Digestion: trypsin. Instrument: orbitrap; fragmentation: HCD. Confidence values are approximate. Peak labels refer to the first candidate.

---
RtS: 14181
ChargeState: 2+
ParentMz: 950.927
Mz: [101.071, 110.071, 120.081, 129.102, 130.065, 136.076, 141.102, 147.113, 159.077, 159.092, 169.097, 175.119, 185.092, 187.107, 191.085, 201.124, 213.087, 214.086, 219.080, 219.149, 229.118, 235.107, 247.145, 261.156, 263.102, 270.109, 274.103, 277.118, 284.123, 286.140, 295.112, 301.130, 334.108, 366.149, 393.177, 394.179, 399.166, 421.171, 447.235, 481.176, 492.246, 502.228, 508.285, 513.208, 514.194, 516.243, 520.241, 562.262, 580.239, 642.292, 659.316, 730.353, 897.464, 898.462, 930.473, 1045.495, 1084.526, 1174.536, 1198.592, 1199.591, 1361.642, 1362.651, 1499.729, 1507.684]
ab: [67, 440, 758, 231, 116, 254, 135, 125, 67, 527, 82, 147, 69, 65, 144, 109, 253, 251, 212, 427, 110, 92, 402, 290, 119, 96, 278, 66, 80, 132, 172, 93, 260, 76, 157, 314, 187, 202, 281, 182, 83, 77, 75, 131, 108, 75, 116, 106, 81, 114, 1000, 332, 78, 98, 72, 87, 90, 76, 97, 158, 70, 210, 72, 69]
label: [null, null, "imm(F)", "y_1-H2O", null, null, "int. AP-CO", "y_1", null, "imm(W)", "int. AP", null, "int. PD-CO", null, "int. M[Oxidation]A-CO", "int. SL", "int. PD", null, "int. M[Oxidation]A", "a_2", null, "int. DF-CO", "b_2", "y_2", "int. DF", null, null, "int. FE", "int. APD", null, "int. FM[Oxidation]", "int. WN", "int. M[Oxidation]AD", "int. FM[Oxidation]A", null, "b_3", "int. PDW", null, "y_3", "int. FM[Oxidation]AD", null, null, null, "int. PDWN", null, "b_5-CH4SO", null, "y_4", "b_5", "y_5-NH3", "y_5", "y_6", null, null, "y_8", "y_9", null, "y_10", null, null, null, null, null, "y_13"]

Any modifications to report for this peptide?
Yes, it has oxidation on M3.

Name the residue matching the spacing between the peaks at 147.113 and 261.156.
They sit 114.043 apart, and that matches asparagine (N) (residue mass 114.043).

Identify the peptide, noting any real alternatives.
VFM[Oxidation]ADFEDSLAPDWNK
Probability correct: 99%
Could also be: n/a

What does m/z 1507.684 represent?
m/z 1507.684 represents y_13, namely the last 13 residues (ADFEDSLAPDWNK), charge 1+.